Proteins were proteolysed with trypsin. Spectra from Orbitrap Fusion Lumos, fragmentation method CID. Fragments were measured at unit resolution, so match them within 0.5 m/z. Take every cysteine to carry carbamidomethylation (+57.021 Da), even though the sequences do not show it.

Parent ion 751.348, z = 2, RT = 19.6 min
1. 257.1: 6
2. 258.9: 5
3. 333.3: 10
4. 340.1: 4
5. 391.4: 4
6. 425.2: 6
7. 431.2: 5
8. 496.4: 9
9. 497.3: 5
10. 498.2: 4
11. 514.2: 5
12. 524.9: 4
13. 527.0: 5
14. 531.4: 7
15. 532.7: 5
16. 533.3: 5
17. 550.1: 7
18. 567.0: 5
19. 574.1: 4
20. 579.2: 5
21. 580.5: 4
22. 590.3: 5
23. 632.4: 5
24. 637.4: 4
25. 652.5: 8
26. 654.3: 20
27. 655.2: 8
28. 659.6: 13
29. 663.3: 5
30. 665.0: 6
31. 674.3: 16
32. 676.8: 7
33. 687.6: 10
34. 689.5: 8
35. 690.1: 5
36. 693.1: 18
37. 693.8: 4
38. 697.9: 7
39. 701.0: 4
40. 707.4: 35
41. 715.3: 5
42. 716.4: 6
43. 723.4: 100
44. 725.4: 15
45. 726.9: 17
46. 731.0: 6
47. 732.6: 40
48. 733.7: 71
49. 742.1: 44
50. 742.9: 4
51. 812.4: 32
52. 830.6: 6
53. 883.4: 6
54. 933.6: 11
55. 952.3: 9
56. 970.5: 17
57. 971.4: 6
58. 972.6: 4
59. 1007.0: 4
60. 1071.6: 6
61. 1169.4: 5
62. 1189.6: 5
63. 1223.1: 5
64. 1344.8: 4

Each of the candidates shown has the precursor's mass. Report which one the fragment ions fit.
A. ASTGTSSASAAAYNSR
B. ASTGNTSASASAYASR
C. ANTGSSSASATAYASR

B: ASTGNTSASASAYASR.

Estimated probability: 99%
Peak annotations: 333.3 (y3+) | 431.2 (b5+) | 496.4 (y4+) | 514.2 (b6-H2O+) | 654.3 (y6+) | 655.2 (y6+ 13C) | 725.4 (y7+) | 742.1 (prec-H2O++) | 812.4 (y8+) | 883.4 (y9+) | 970.5 (y10+) | 971.4 (y10+ 13C) | 1071.6 (y11+) | 1169.4 (b13+)